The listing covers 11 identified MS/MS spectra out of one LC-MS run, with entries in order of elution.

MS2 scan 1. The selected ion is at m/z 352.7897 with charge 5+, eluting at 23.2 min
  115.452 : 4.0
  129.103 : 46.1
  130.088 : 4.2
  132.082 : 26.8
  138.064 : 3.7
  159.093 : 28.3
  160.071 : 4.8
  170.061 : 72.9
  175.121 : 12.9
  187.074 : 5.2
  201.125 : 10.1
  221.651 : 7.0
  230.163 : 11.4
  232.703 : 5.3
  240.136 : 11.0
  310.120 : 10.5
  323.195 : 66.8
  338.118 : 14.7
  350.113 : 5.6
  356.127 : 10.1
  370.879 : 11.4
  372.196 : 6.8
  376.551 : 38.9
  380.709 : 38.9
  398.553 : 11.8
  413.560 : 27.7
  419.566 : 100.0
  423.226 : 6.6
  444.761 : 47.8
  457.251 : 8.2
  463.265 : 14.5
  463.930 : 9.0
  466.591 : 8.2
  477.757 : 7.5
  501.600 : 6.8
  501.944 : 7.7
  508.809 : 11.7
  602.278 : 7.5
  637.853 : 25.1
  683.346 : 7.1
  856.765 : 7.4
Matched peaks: 175.121 [y1 +R], 230.163 [y3(2+) +RK], 323.195 [y5(2+) +AD], 380.709 [y6(2+) +D], 444.761 [y7(2+) +K], 508.809 [y8(2+) +K], 637.853 [y10(2+) +EE], 463.265 [y11(3+) +L], 501.600 [y12(3+) +D], 221.651 [y3-NH3(2+)], 372.196 [y6-NH3(2+)], 159.093 [immonium W]
Suggested sequence: WADLEEKKDADRKR
Conf.: high
Matched intensity: 36% | Organism: Homo sapiens | Residues the ladder does not order: W1-A2, A10-D11, R12-K13

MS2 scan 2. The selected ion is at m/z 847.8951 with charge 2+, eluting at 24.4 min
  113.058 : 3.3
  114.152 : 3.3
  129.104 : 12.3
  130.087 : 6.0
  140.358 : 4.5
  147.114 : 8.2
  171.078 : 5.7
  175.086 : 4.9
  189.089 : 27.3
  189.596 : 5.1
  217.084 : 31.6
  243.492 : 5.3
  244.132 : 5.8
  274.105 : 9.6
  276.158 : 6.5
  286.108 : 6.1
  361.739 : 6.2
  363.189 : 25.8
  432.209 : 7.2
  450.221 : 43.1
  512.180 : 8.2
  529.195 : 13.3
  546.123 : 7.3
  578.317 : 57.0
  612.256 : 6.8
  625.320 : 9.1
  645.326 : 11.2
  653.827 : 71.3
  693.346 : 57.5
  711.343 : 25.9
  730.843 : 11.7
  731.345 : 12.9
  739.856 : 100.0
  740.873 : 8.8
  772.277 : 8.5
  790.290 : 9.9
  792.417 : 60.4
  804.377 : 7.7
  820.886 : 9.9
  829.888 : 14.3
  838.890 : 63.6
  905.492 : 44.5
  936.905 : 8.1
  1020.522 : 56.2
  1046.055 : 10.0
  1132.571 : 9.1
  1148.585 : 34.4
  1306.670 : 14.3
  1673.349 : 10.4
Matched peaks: 147.114 [y1 +K], 276.158 [y2 +E], 363.189 [y3 +S], 450.221 [y4 +S], 578.317 [y5 +K], 693.346 [y6 +D], 792.417 [y7 +V], 905.492 [y8 +I], 1020.522 [y9 +D], 1148.585 [y10 +Q], 625.320 [y11(2+) +T], 653.827 [y12(2+) +G], 711.343 [y13(2+) +D], 739.856 [y14(2+) +G], 804.377 [y15(2+) +E], 217.084 [b2 +SE], 274.105 [b3 +G], 790.290 [b8], 129.104 [y1-H2O], 130.087 [y1-NH3], 432.209 [y4-H2O], 730.843 [y14-H2O(2+)], 731.345 [y14-NH3(2+)], 529.195 [b6-H2O], 772.277 [b8-H2O], 189.089 [a2], 838.890 [parent-H2O(2+)], 244.132 [DK internal]
Suggested sequence: SEGDGTQDIVDKSSEK
Conf.: high
Matched intensity: 84% | Organism: Homo sapiens | Residues the ladder does not order: none

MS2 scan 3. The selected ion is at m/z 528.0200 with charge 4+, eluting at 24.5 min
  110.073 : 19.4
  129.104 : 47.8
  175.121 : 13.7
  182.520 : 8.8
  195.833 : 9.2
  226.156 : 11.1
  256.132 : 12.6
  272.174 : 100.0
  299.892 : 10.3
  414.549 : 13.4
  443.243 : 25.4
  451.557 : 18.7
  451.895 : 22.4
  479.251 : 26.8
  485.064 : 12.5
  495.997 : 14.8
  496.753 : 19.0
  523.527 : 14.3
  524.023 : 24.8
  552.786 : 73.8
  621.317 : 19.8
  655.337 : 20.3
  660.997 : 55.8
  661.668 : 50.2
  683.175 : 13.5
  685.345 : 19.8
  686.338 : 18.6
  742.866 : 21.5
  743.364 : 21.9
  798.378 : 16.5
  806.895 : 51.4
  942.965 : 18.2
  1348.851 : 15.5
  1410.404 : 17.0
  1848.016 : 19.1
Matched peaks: 175.121 [y1 +R], 272.174 [y2 +P], 479.251 [y8(2+)], 552.786 [y9(2+) +F], 621.317 [y10(2+) +H], 414.549 [y10(3+)], 685.345 [y11(2+) +Q], 742.866 [y12(2+) +D], 806.895 [y13(2+) +Q], 660.997 [y17(3+)], 495.997 [y17(4+)], 226.156 [b2 +KP], 798.378 [y13-NH3(2+)], 523.527 [parent-H2O(4+)], 256.132 [PGT internal], 110.073 [immonium H], 743.364 [y12(2+)+i]
Suggested sequence: KPGTLQDQHFSQANREPR
Conf.: fairly high
Matched intensity: 58% | Organism: Homo sapiens | Residues the ladder does not order: G3-L5, S11-E16

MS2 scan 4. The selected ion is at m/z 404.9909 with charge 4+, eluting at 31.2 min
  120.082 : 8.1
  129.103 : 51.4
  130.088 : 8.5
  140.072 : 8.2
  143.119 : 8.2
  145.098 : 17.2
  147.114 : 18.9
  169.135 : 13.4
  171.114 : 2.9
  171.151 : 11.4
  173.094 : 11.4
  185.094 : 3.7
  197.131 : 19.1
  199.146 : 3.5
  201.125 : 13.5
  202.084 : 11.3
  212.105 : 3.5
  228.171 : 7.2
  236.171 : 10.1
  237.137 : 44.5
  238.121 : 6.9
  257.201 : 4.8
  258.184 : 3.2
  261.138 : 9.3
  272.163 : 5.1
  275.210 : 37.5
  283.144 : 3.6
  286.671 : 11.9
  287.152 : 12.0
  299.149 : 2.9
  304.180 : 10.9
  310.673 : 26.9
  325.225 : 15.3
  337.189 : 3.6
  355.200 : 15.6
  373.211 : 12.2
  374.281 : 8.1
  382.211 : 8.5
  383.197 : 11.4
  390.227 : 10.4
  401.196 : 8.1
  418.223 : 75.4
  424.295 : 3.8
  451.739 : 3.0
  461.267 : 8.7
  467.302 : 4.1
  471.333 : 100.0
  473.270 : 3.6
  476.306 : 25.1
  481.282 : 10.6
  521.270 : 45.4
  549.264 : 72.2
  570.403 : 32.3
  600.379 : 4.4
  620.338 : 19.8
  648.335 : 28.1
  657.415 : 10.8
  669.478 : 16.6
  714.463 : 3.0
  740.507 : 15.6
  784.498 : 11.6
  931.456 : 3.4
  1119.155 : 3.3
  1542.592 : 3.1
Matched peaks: 147.114 [y1 +K], 275.210 [y2 +K], 374.281 [y3 +V], 471.333 [y4 +P], 236.171 [y4(2+)], 570.403 [y5 +V], 669.478 [y6 +V], 740.507 [y7 +A], 304.180 [b2 +FR], 418.223 [b3 +N], 549.264 [b4 +M], 648.335 [b5 +V], 129.103 [y1-H2O], 130.088 [y1-NH3], 257.201 [y2-H2O], 258.184 [y2-NH3], 476.306 [y9-H2O(2+)], 287.152 [b2-NH3], 401.196 [b3-NH3], 931.456 [b8-NH3], 390.227 [a3], 521.270 [a4], 620.338 [a5], 143.119 [AV-CO internal], 145.098 [TA-CO internal], 169.135 [VP-CO internal], 171.114 [AV internal], 171.151 [VV-CO internal], 173.094 [TA internal], 197.131 [VP internal], 199.146 [VV internal], 228.171 [VK internal], 272.163 [TAV internal], 325.225 [PVK internal], 424.295 [VPVK internal], 120.082 [immonium F]
Suggested sequence: FRNMVQTAVVPVKK
Conf.: high
Matched intensity: 74% | Organism: Homo sapiens | Residues the ladder does not order: F1-R2, Q6-T7

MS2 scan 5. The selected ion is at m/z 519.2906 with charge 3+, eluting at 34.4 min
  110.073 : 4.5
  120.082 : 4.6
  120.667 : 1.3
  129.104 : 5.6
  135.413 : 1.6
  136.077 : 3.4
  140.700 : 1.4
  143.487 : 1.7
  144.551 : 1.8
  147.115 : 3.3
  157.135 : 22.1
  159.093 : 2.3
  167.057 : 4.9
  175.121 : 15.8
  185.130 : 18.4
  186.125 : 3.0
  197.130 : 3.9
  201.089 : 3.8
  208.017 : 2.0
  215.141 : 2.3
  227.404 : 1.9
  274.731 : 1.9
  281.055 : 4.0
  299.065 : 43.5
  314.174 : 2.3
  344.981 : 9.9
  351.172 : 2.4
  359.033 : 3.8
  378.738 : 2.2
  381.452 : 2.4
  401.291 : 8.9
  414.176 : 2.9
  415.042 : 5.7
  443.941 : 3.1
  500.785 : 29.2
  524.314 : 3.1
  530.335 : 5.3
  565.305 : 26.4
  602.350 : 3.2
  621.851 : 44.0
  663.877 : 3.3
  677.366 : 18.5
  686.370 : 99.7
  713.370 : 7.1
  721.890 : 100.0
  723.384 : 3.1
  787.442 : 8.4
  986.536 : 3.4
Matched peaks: 175.121 [y1 +R], 401.291 [y3 +LL], 530.335 [y4 +E], 787.442 [y6 +QE], 500.785 [y8(2+) +GR], 565.305 [y9(2+) +E], 621.851 [y10(2+) +L], 686.370 [y11(2+) +E], 721.890 [y12(2+) +A], 185.130 [b2 +LA], 314.174 [b3 +E], 677.366 [y11-H2O(2+)], 157.135 [a2], 201.089 [AE internal]
Suggested sequence: LAELEGRQEELLR
Conf.: high
Matched intensity: 72% | Organism: Homo sapiens | Residues the ladder does not order: G6-R7, Q8-E9

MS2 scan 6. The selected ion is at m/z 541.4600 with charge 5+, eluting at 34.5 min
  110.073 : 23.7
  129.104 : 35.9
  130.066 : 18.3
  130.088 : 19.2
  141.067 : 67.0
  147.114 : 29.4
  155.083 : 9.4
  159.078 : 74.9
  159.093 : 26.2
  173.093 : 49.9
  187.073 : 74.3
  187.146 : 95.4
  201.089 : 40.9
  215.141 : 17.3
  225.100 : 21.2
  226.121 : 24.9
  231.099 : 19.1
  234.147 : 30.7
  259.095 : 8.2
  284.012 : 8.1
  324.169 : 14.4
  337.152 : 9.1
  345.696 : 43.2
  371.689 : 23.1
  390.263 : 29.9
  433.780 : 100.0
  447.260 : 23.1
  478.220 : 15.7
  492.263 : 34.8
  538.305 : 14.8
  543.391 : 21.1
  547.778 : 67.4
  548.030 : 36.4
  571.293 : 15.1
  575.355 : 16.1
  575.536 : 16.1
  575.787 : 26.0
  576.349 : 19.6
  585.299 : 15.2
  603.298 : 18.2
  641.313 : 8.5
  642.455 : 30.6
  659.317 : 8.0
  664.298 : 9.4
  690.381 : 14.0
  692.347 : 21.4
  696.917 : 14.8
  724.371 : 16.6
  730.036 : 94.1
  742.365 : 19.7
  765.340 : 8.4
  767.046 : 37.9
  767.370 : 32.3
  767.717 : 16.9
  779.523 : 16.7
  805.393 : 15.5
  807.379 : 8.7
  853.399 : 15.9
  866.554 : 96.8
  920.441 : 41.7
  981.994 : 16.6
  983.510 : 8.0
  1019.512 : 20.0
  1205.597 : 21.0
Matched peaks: 147.114 [y1 +K], 234.147 [y2 +S], 447.260 [y4 +NV], 575.355 [y5 +K], 690.381 [y6 +D], 345.696 [y6(2+)], 920.441 [y8 +DD], 1019.512 [y9 +V], 1205.597 [y10 +W], 603.298 [y10(2+)], 981.994 [y16(2+)], 730.036 [y18(3+) +PQ], 187.073 [b2 +AD], 129.104 [y1-H2O], 130.088 [y1-NH3], 159.078 [a2], 742.365 [PQEHIH internal], 110.073 [immonium H], 159.093 [immonium W]
Suggested sequence: ADAEEPQEHIHIQWVDDDKNVSK
Conf.: fairly high
Matched intensity: 35% | Organism: Homo sapiens | Residues the ladder does not order: A1-D2, A3-E5, P6-Q7, E8-Q13, N20-V21

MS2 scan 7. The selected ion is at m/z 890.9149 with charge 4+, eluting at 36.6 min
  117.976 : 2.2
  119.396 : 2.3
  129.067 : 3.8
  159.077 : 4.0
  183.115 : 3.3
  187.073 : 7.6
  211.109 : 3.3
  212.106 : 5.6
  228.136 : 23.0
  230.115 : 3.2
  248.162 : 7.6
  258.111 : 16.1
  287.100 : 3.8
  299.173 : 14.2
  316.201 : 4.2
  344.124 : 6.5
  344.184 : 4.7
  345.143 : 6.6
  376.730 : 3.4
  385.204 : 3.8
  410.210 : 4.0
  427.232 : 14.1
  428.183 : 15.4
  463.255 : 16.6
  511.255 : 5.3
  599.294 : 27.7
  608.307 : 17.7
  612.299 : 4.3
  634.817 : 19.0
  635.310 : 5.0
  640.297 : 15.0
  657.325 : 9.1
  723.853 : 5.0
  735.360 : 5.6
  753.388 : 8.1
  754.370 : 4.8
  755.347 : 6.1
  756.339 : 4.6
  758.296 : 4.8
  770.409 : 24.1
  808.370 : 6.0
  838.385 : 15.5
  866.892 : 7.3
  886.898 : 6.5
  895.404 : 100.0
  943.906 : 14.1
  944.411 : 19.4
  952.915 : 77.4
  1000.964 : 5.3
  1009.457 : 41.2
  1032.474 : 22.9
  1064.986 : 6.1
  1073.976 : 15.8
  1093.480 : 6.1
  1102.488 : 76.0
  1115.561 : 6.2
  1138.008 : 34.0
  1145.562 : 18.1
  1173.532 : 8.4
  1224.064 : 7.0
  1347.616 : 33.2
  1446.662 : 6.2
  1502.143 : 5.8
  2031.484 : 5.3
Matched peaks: 248.162 [y2 +TK], 463.255 [y4 +TN], 808.370 [y7 +SEE], 895.404 [y8 +S], 1032.474 [y9 +H], 1145.562 [y10 +L], 1347.616 [y12 +SD], 1446.662 [y13 +V], 723.853 [y13(2+)], 838.385 [y15(2+) +ND], 866.892 [y16(2+) +G], 952.915 [y18(2+) +DG], 1009.457 [y19(2+) +L], 1073.976 [y20(2+) +E], 1102.488 [y21(2+) +G], 1138.008 [y22(2+) +A], 1173.532 [y23(2+) +A], 1224.064 [y24(2+) +T], 228.136 [b2 +LN], 299.173 [b3 +A], 427.232 [b4 +Q], 657.325 [b6 +TE], 770.409 [b7 +I], 886.898 [y17-NH3(2+)], 943.906 [y18-H2O(2+)], 944.411 [y18-NH3(2+)], 1064.986 [y20-H2O(2+)], 1093.480 [y21-H2O(2+)], 211.109 [b2-NH3], 410.210 [b4-NH3], 511.255 [b5-NH3], 640.297 [b6-NH3], 753.388 [b7-NH3], 129.067 [AG internal], 159.077 [GE-CO internal], 187.073 [GE internal], 212.106 [QT-H2O internal], 230.115 [QT internal], 258.111 [EQ internal], 287.100 [GND internal], 344.124 [DGGN internal], 344.184 [TEI internal], 345.143 [SEQ internal]
Suggested sequence: LNAQTEISEQTAAGELDGGNDVSDLHSSEETNTK
Conf.: high
Matched intensity: 82% | Organism: Homo sapiens | Residues the ladder does not order: L1-N2, T5-E6, S8-Q10, D17-G18, N20-D21, S23-D24, S28-E30, T31-N32, T33-K34

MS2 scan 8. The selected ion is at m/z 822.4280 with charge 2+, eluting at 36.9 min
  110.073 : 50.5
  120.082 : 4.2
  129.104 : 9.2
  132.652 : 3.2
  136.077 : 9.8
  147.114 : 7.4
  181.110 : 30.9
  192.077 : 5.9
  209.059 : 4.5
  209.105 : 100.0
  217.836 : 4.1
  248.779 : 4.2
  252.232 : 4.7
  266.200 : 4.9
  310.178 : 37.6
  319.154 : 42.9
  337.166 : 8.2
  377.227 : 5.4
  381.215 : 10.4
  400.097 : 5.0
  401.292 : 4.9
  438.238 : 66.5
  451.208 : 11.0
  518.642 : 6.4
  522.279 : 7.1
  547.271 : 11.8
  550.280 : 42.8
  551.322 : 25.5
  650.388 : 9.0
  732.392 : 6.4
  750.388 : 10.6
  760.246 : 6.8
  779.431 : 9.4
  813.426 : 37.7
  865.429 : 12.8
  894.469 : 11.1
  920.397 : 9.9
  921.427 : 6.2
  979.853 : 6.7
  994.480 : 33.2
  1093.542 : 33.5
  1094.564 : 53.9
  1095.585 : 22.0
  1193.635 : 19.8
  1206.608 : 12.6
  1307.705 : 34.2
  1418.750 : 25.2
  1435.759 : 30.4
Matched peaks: 147.114 [y1 +K], 310.178 [y2 +Y], 381.215 [y3 +A], 438.238 [y4 +G], 551.322 [y5 +I], 650.388 [y6 +V], 779.431 [y7 +E], 894.469 [y8 +D], 1094.564 [y10 +TV], 1193.635 [y11 +V], 1307.705 [y12 +N], 1435.759 [y13 +Q], 209.105 [b2 +HA], 337.166 [b3 +Q], 451.208 [b4 +N], 550.280 [b5 +V], 750.388 [b7 +TV], 865.429 [b8 +D], 994.480 [b9 +E], 1093.542 [b10 +V], 547.271 [b10(2+)], 1206.608 [b11 +I], 129.104 [y1-H2O], 1418.750 [y13-NH3], 319.154 [b3-H2O], 732.392 [b7-H2O], 181.110 [a2], 522.279 [a5], 813.426 [parent-H2O(2+)], 110.073 [immonium H], 136.077 [immonium Y]
Suggested sequence: HAQNVTVDEVIGAYK
Conf.: high
Matched intensity: 88% | Organism: Homo sapiens | Residues the ladder does not order: H1-A2, T6-V7

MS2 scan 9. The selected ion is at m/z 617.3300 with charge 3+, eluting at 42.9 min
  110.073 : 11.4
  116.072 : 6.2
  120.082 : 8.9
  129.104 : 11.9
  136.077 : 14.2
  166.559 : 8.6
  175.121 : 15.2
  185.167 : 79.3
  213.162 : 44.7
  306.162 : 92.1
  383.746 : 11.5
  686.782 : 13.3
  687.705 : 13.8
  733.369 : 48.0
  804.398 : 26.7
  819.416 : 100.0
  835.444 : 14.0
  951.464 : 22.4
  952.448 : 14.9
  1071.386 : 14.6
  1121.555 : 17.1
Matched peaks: 175.121 [y1 +R], 306.162 [y2 +M], 804.398 [y6], 951.464 [y7 +F], 733.369 [y12(2+)], 819.416 [y14(2+) +AT], 213.162 [b2 +LV], 185.167 [a2], 110.073 [immonium H], 120.082 [immonium F]
Suggested sequence: LVATSLEGKFHVFDMR
Conf.: fairly high
Matched intensity: 76% | Organism: Homo sapiens | Residues the ladder does not order: L1-V2, A3-T4, S5-K9, H11-D14

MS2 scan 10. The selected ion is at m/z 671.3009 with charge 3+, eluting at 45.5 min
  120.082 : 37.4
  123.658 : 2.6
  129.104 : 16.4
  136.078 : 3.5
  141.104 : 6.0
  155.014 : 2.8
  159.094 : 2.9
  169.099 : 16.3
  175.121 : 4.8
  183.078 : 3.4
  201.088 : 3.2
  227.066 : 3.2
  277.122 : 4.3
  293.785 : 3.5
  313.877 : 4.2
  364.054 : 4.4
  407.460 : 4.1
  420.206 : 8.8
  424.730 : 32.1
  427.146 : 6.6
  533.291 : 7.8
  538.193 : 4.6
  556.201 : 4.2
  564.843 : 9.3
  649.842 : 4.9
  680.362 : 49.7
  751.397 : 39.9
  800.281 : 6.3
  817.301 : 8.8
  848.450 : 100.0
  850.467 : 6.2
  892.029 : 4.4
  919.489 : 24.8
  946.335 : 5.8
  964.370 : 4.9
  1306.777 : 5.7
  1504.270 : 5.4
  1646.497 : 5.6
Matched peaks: 175.121 [y1 +R], 420.206 [y3 +NM], 533.291 [y4 +L], 680.362 [y5 +F], 751.397 [y6 +A], 848.450 [y7 +P], 424.730 [y7(2+)], 919.489 [y8 +A], 201.088 [b2 +EA], 817.301 [b7], 964.370 [b8 +F], 183.078 [b2-H2O], 427.146 [b4-H2O], 141.104 [AP-CO internal], 169.099 [AP internal], 277.122 [FE internal], 120.082 [immonium F]
Suggested sequence: EAEDEENFEAPAFLNMR
Conf.: high
Matched intensity: 77% | Organism: Homo sapiens | Residues the ladder does not order: E1-A2, E3-N7, N15-M16

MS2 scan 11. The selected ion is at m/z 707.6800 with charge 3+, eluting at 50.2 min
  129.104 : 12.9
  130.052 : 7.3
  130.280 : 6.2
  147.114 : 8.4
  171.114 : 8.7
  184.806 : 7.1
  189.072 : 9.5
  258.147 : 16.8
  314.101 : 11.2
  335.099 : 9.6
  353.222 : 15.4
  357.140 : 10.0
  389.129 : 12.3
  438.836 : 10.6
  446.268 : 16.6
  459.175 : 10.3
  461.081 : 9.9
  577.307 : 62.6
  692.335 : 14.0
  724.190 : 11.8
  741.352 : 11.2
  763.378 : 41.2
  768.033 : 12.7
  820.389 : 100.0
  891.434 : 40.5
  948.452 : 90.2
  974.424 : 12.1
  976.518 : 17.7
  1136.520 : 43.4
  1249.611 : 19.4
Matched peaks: 147.114 [y1 +K], 446.268 [y4 +GLE], 577.307 [y5 +M], 692.335 [y6 +D], 763.378 [y7 +A], 820.389 [y8 +G], 891.434 [y9 +A], 948.452 [y10 +G], 1136.520 [y12 +GM], 1249.611 [y13 +I], 389.129 [b4], 129.104 [y1-H2O], 258.147 [y2-H2O], 314.101 [b3-H2O], 741.352 [b8-H2O], 171.114 [GL internal], 189.072 [GM internal]
Suggested sequence: DSEGLGISIIGMGAGADMGLEK
Conf.: fairly high
Matched intensity: 79% | Organism: Homo sapiens | Residues the ladder does not order: D1-G4, L5-I9, G11-M12, G19-E21

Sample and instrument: Taxon: Homo sapiens. The digestion used trypsin. The data were collected using HCD fragmentation.